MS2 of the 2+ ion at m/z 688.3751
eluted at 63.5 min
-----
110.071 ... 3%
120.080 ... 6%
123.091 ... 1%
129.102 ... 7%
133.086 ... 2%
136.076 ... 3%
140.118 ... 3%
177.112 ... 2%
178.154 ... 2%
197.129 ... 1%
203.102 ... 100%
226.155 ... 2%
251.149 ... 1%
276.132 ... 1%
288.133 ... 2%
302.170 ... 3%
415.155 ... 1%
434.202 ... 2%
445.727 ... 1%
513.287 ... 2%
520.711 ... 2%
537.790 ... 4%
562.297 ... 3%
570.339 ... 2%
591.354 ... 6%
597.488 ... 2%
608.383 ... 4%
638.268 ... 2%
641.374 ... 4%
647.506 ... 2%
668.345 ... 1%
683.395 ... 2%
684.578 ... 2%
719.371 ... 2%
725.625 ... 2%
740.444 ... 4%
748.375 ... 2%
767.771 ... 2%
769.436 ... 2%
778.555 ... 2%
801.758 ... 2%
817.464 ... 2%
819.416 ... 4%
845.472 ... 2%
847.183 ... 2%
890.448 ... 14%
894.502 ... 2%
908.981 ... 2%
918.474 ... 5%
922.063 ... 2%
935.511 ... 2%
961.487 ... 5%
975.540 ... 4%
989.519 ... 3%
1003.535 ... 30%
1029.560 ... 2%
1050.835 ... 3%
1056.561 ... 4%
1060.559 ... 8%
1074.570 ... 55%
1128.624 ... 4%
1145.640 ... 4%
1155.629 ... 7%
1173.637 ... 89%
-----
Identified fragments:
  203.102 y2 +PS
  302.170 y3 +V
  434.202 b4
  562.297 b5 +K
  748.375 b6 +W
  819.416 b7 +A
  890.448 b8 +A
  445.727 b8(2+)
  1003.535 b9 +L
  1074.570 b10 +A
  537.790 b10(2+)
  1173.637 b11 +V
  288.133 b3-H2O
  1056.561 b10-H2O
  1155.629 b11-H2O
  975.540 a9
  1145.640 a11
  197.129 internal VP
  276.132 internal FQ
  120.080 immonium F
Leading candidate: GTFQKWAALAVPS
Conf.: 99%
Modifications: none
Formula: C65H98N16O17
Backbone bonds with an ion: 8 of 12
Measured neutral mass: 1374.736 Da

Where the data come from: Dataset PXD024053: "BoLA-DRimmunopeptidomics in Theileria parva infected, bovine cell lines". The biological source of the sample is Bos taurus. Sample preparation did not include digestion with a protease.